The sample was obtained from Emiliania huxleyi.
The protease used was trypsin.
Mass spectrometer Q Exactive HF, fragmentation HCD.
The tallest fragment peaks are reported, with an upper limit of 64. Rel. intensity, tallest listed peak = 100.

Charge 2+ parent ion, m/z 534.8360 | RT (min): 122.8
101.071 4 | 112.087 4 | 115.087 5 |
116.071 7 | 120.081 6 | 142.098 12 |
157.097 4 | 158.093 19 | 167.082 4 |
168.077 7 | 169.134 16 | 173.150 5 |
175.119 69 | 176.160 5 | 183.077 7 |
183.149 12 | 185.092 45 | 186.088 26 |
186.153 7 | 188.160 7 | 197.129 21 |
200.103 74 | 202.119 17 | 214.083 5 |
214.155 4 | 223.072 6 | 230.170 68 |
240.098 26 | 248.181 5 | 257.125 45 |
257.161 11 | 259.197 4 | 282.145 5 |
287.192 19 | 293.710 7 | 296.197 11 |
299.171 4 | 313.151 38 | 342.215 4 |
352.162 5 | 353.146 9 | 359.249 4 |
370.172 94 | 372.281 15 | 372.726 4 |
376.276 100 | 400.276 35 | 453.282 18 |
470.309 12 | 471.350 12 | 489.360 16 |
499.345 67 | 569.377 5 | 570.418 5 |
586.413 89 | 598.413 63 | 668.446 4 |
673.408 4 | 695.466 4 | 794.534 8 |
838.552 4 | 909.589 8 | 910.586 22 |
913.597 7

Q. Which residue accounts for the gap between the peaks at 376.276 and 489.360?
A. The spacing of 113.084 matches leucine or isoleucine (L/I), whose residue mass is 113.084.

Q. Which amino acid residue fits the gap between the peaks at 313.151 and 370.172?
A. A difference of 57.021 is observed; it matches glycine (G), residue mass 57.021.

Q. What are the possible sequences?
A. [Acetyl]-AAQGLPIK[TMT6plex] (0.99)

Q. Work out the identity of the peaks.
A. 376.276 (y1+) | 489.360 (y2+) | 586.413 (y3+) | 185.092 (b2+) | 313.151 (b3+) | 370.172 (b4+) | 359.249 (y1-NH3+) | 471.350 (y2-H2O+) | 167.082 (b2-H2O+) | 352.162 (b4-H2O+) | 353.146 (b4-NH3+) | 157.097 (a2+) | 257.125 (AQG internal) | 299.171 (QGL internal) | 101.071 (imm. Q) | 230.170 (whole tag)

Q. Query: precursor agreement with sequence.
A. Computed m/z 534.8344, giving +3.0 ppm error.

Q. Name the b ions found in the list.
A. b2, b3 and b4.

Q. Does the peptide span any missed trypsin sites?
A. No missed sites.